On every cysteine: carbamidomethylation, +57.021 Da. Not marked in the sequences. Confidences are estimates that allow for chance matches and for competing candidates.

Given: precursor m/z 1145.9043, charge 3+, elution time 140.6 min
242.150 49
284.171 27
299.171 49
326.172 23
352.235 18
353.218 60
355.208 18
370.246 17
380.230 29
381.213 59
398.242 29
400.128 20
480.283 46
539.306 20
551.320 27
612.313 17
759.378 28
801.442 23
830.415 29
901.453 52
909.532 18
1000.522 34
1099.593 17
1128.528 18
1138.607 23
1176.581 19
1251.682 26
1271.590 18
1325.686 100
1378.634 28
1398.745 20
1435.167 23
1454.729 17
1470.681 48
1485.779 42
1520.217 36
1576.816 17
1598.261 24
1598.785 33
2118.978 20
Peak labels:
- 284.171: y(2) +HK
- 355.208: y(3) +A
- 612.313: y(5) +QE
- 759.378: y(6) +F
- 830.415: y(7) +A
- 901.453: y(8) +A
- 1000.522: y(9) +V
- 1099.593: y(10) +V
- 1325.686: y(12) +PE
- 1454.729: y(13) +E
- 242.150: b(2) +QL
- 299.171: b(3) +G
- 398.242: b(4) +V
- 380.230: b(4)-H2O
- 381.213: b(4)-NH3
- 480.283: b(5)-NH3
- 551.320: b(6)-NH3
- 370.246: a(4)
- 326.172: int PEV
Likeliest peptide: QLGVVAIDVAGSAHGADEQYEPEVVAAFQEAHK (probable)
Modified residues: none
Elemental formula: C151H231N41O51
Monoisotopic mass: 3434.6743 Da
Protein: adenosine deaminase (adah-1, H2KYI5)
Residues: 207-239
Species: Caenorhabditis elegans
Observed mass: 3434.691 Da

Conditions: The study's record names Caenorhabditis elegans and Homo sapiens. Digestion of the proteins employed trypsin. Data were collected with HCD fragmentation on Q Exactive HF.